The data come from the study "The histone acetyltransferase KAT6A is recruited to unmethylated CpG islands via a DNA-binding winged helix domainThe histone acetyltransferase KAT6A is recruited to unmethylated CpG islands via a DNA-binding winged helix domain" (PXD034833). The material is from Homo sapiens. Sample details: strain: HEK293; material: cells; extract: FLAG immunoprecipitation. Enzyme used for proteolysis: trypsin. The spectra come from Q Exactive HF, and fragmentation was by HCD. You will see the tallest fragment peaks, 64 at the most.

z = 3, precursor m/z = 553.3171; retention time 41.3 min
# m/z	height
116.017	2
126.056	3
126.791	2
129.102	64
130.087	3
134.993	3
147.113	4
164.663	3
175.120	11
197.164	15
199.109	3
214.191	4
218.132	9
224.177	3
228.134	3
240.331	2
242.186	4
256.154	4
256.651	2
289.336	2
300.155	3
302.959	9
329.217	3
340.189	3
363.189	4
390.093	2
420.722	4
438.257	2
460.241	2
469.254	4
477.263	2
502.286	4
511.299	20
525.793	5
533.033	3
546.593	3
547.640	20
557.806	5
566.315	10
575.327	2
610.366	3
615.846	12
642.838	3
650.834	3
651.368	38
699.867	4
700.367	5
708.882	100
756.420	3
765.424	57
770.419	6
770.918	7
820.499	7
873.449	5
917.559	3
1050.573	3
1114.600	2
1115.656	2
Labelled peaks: 175.120 [y_1 +R], 502.286 [y_9²⁺], 566.315 [y_10²⁺ +Q], 615.846 [y_11²⁺ +V], 651.368 [y_12²⁺ +A], 708.882 [y_13²⁺ +D], 765.424 [y_14²⁺ +I], 242.186 [b_2 +KI], 873.449 [y_8-NH3], 1114.600 [y_10-NH3], 557.806 [y_10-NH3²⁺], 700.367 [y_13-NH3²⁺], 756.420 [y_14-H2O²⁺], 224.177 [b_2-H2O], 340.189 [b_3-NH3], 214.191 [a_2], 329.217 [a_3], 547.640 [precursor-NH3³⁺], 228.134 [internal VQ], 300.155 [internal IDA]
Best hit: KIDAVQLSNSTVARR
Confidence in the match: 99%
Modifications: none
Theoretical neutral mass: 1656.9271 Da
Precursor error: +1.4 ppm
Backbone bonds with an ion: 7 of 14
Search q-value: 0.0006
Protein match: Zinc finger BED domain-containing protein 5 (ZBED5, Q49AG3)
Protein's organism: Homo sapiens
Residues whose order the peaks leave open: L7-R14